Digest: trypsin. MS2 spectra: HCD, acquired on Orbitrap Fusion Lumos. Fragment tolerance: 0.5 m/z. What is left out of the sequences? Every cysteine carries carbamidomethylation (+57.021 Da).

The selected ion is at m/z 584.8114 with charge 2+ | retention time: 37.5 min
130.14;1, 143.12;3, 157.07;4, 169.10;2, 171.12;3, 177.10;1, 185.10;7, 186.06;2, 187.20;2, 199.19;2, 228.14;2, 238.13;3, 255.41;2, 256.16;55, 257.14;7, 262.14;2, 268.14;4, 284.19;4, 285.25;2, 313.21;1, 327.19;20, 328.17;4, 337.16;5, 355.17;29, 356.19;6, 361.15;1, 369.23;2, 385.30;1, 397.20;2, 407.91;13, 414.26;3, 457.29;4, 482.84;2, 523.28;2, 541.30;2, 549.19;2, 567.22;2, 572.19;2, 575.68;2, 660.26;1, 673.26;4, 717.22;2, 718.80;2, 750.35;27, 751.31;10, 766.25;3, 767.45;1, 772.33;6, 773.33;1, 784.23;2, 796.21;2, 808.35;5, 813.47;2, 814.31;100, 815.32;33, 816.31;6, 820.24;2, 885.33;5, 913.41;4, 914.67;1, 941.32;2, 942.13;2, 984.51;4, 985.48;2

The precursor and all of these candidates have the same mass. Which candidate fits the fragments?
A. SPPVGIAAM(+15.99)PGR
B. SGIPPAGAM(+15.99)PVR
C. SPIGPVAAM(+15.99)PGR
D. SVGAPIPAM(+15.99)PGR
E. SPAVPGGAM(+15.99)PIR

Option E. Number of matched b and y ions: 3 for A, 6 for B, 7 for C, 2 for D and 13 for E.

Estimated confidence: 0.99
Fragment matches: 814.31 (y8), 407.91 (y8(2+)), 913.41 (y9), 457.29 (y9(2+)), 984.51 (y10), 185.10 (b2), 256.16 (b3), 355.17 (b4), 784.23 (b9), 238.13 (b3-18), 337.16 (b4-18), 766.25 (b9-18), 327.19 (a4), 356.19 (b4+i), 767.45 (b9-18+i), 815.32 (y8+i), 985.48 (y10+i)